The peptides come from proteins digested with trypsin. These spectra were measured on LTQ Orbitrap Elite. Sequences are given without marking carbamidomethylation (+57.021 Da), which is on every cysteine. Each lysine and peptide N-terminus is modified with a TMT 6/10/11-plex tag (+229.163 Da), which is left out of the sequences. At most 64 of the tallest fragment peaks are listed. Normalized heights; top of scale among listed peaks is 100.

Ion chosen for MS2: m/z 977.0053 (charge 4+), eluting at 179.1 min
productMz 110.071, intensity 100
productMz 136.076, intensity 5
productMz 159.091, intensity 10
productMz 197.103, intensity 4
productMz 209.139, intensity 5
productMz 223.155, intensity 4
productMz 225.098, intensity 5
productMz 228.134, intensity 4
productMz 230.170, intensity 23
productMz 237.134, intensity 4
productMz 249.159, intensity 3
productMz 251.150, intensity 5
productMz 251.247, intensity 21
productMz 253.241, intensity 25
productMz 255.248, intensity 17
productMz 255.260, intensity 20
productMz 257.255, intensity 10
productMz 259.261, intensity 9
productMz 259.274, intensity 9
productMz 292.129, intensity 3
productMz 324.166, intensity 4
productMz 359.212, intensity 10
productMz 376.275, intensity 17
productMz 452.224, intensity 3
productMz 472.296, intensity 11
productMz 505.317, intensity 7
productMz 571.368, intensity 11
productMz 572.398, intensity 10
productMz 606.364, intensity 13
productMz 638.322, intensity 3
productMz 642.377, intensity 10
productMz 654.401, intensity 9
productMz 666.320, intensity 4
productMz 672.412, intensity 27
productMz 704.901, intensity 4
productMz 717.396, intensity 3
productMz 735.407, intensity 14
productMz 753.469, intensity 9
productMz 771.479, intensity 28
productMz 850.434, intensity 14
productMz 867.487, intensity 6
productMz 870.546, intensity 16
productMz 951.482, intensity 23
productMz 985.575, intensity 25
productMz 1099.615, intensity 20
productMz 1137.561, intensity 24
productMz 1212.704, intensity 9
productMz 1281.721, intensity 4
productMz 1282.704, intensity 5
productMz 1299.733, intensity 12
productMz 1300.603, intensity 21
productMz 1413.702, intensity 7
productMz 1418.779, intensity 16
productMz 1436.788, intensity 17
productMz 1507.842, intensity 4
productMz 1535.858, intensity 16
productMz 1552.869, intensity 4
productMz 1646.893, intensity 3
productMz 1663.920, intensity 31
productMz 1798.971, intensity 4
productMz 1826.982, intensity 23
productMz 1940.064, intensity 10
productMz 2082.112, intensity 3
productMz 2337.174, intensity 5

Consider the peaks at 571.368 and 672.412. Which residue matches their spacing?
The spacing of 101.044 matches threonine (T), whose residue mass is 101.048.

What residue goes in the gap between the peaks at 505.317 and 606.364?
Peak-to-peak difference 101.047; matches threonine (T), residue mass 101.048.

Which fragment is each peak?
376.28 y1 +K; 505.32 y2 +E; 606.36 y3 +T; 735.41 y4 +E; 850.43 y5 +D; 951.48 y6 +T; 1137.56 y7 +W; 1413.70 y9 +LY; 359.21 b1 +E; 472.30 b2 +L; 571.37 b3 +V; 672.41 b4 +T; 771.48 b5 +V; 870.55 b6 +V; 985.58 b7 +D; 1099.62 b8 +N; 1212.70 b9 +L; 1299.73 b10 +S; 1436.79 b11 +H; 1535.86 b12 +V; 1663.92 b13 +Q; 1826.98 b14 +Y; 1940.06 b15 +I; 717.40 y4-H2O; 654.40 b4-H2O; 753.47 b5-H2O; 1281.72 b10-H2O; 1282.70 b10-NH3; 1418.78 b11-H2O; 1646.89 b13-NH3; 197.10 int(SH-CO); 209.14 int(HV-CO); 223.16 int(HL-CO); 225.10 int(SH); 228.13 int(NL); 237.13 int(HV); 251.15 int(HL); 292.13 int(QY); 324.17 int(SHV); 452.22 int(NLSH); 110.07 Imm-H; 136.08 Imm-Y; 159.09 Imm-W; 230.17 whole tag

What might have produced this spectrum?
ELVTVVDNLSHVQYIAADGTHLYWTDETEK (0.99)

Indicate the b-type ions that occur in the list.
b1, b2, b3, b4, b5, b6, b7, b8, b9, b10, b11, b12, b13, b14 and b15.

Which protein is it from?
Low-density lipoprotein receptor-related protein 4 (MGAL_10B090227, A0A8B6H8C3), residues 255 to 284.

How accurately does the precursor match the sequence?
Calculated m/z: 977.0057; error: -0.4 ppm.